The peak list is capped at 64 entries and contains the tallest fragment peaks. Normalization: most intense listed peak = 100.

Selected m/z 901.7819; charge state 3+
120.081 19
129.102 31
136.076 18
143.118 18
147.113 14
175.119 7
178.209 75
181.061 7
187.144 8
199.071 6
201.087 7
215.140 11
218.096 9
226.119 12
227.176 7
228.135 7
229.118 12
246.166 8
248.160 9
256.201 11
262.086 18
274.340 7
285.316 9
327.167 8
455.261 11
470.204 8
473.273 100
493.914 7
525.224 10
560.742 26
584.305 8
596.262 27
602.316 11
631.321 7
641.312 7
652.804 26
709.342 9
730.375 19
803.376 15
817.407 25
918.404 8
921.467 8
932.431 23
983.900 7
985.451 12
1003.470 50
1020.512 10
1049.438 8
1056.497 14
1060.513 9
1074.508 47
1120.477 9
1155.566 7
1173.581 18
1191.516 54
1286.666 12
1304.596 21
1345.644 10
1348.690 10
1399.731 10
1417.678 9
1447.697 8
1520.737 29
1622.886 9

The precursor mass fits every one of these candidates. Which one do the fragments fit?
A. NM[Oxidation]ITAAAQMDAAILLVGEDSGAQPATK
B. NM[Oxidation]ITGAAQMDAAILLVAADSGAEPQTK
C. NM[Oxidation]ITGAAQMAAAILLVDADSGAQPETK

The peptide is NM[Oxidation]ITGAAQMDAAILLVAADSGAEPQTK (B). Matched b and y ions stand at 6 for A, 19 for B and 9 for C.

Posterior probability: 0.95
Matched peaks:
y1-H2O: 129.102
y1: 147.113
int(IT-CO): 187.144
int(AE): 201.087
int(IT): 215.140
int(PQ): 226.119
int(IL): 227.176
y4-H2O^2+: 228.135
y2: 248.160
b2: 262.086
int(PQT): 327.167
y4-H2O: 455.261
y4: 473.273
y5-H2O: 584.305
y5: 602.316
y7: 730.375
b8: 803.376
y8: 817.407
y9: 932.431
y10-H2O: 985.451
y10: 1003.470
b10: 1049.438
y11-H2O: 1056.497
y11: 1074.508
b11: 1120.477
y12-H2O: 1155.566
y12: 1173.581
b12: 1191.516
y13: 1286.666
b13: 1304.596
y14: 1399.731
b14: 1417.678